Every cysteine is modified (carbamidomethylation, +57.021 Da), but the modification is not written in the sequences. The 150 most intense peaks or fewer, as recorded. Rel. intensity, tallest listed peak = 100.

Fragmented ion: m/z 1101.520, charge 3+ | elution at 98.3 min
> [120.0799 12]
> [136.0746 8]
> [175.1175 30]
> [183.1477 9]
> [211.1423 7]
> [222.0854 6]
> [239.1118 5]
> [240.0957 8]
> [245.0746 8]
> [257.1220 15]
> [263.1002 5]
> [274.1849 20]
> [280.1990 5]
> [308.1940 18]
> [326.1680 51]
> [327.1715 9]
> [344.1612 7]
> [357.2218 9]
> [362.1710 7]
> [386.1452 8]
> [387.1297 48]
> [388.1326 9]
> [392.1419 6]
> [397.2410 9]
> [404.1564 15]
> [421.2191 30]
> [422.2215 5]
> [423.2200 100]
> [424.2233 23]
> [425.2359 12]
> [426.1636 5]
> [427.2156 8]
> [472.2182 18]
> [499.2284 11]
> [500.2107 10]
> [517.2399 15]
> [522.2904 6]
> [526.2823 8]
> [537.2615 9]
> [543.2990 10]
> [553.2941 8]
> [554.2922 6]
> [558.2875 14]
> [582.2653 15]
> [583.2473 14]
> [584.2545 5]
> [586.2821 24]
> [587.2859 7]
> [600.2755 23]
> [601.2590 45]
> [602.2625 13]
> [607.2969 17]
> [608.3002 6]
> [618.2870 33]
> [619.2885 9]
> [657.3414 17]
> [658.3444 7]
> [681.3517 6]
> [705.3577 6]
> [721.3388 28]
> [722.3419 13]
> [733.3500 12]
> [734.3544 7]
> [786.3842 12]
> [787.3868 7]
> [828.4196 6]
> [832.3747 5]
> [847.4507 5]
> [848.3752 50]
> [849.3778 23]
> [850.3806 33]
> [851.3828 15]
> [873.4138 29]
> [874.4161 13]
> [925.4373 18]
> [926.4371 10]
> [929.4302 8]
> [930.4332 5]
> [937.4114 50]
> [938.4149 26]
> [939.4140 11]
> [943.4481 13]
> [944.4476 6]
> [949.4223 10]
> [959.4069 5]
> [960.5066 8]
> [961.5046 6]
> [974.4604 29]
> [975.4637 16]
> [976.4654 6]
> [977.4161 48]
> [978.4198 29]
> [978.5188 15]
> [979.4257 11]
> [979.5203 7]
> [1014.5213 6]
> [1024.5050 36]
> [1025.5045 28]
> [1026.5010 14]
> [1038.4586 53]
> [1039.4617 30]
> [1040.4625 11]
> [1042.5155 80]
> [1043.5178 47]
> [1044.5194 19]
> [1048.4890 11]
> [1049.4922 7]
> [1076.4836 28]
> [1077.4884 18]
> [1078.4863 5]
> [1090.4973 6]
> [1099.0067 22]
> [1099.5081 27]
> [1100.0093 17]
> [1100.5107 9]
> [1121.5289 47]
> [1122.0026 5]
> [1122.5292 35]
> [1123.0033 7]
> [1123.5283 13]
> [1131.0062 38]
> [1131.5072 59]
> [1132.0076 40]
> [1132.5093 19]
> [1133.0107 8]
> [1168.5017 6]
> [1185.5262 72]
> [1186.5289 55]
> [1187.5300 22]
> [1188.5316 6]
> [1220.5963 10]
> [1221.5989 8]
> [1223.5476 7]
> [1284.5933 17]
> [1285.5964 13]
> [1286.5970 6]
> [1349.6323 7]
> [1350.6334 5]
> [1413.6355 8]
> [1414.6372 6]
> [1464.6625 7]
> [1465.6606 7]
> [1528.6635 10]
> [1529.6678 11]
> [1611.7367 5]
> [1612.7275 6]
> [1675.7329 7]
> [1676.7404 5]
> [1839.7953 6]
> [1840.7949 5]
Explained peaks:
175.1175,y(1) +R
274.1849,y(2) +V
421.2191,y(3) +M[Oxidation]
607.2969,y(4) +W
721.3388,y(5) +N
850.3806,y(6) +E
937.4114,y(7) +S
1038.4586,y(8) +T
1185.5262,y(9) +F
1284.5933,y(10) +V
1413.6355,y(11) +E
1528.6635,y(12) +D
1675.7329,y(13) +F
977.4161,y(15)²⁺ +DY
1131.0062,y(18)²⁺ +PPL
257.1220,b(2) +QQ
404.1564,b(3) +M[Oxidation]
517.2399,b(4) +I
618.2870,b(5) +T
828.4196,b(7) +PL
943.4481,b(8) +D
1042.5155,b(9) +V
357.2218,y(3)-CH4SO
543.2990,y(4)-CH4SO
657.3414,y(5)-CH4SO
786.3842,y(6)-CH4SO
832.3747,y(6)-H2O
873.4138,y(7)-CH4SO
974.4604,y(8)-CH4SO
1121.5289,y(9)-CH4SO
1168.5017,y(9)-NH3
1220.5963,y(10)-CH4SO
1349.6323,y(11)-CH4SO
1464.6625,y(12)-CH4SO
1611.7367,y(13)-CH4SO
1099.0067,y(18)-CH4SO²⁺
1122.0026,y(18)-H2O²⁺
239.1118,b(2)-H2O
240.0957,b(2)-NH3
386.1452,b(3)-H2O
387.1297,b(3)-NH3
499.2284,b(4)-H2O
500.2107,b(4)-NH3
554.2922,b(5)-CH4SO
600.2755,b(5)-H2O
601.2590,b(5)-NH3
925.4373,b(8)-H2O
978.5188,b(9)-CH4SO
1024.5050,b(9)-H2O
1014.5213,a(9)
183.1477,internal PL-CO
211.1423,internal PL
245.0746,internal DE
263.1002,internal FD
308.1940,internal PPL
326.1680,internal PLD
344.1612,internal M[Oxidation]IT-H2O
362.1710,internal M[Oxidation]IT
392.1419,internal FDE
423.2200,internal PPLD
425.2359,internal PLDV
426.1636,internal DYF
427.2156,internal TPLD
522.2904,internal PLDVP
586.2821,internal PPLDY
733.3500,internal PPLDYF
120.0799,immonium F
136.0746,immonium Y
327.1715,internal PLD M+1
388.1326,b(3)-NH3 M+1
422.2215,y(3) M+1
424.2233,internal PPLD M+1
587.2859,internal PPLDY M+1
602.2625,b(5)-NH3 M+1
608.3002,y(4) M+1
619.2885,b(5) M+1
658.3444,y(5)-CH4SO M+1
722.3419,y(5) M+1
734.3544,internal PPLDYF M+1
787.3868,y(6)-CH4SO M+1
851.3828,y(6) M+1
874.4161,y(7)-CH4SO M+1
926.4371,b(8)-H2O M+1
938.4149,y(7) M+1
939.4140,y(7) M+2
944.4476,b(8) M+1
975.4637,y(8)-CH4SO M+1
976.4654,y(8)-CH4SO M+2
979.5203,b(9)-CH4SO M+1
1025.5045,b(9)-H2O M+1
1026.5010,b(9)-H2O M+2
1039.4617,y(8) M+1
1040.4625,y(8) M+2
1043.5178,b(9) M+1
1044.5194,b(9) M+2
1099.5081,y(18)-CH4SO²⁺ M+1
1100.0093,y(18)-CH4SO²⁺ M+2
1100.5107,y(18)-CH4SO²⁺ M+3
1122.5292,y(9)-CH4SO M+1
1123.5283,y(9)-CH4SO M+2
1131.5072,y(18)²⁺ M+1
1132.0076,y(18)²⁺ M+2
1132.5093,y(18)²⁺ M+3
1186.5289,y(9) M+1
1187.5300,y(9) M+2
1188.5316,y(9) M+3
1221.5989,y(10)-CH4SO M+1
1285.5964,y(10) M+1
1286.5970,y(10) M+2
1350.6334,y(11)-CH4SO M+1
1414.6372,y(11) M+1
1465.6606,y(12)-CH4SO M+1
1529.6678,y(12) M+1
1612.7275,y(13)-CH4SO M+1
1676.7404,y(13) M+1
Rank 1: QQM[Oxidation]ITPLDVPPLDYFDEVFTSENWM[Oxidation]VR
Confidence in the match: secure, 99%
Modifications: oxidation on M3 and oxidation on M25; Molecular formula: C149H220N34O47S2; Theoretical neutral mass: 3301.5312 Da; Matched intensity: 85%; Bonds covered: 21 of 26; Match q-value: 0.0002; Source protein: Dolichyl-diphosphooligosaccharide--protein glycosyltransferase subunit STT3 (STT3, P39007); Position in protein: 652-678; Species: Saccharomyces cerevisiae; Residues whose order the peaks leave open: P6-L7, P10-L12, D13-Y14

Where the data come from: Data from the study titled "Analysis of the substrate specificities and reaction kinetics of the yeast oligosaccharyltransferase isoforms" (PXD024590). Source organism: Saccharomyces cerevisiae. Proteins were proteolysed with trypsin. Instrument used: Q Exactive. Fragmentation used: HCD.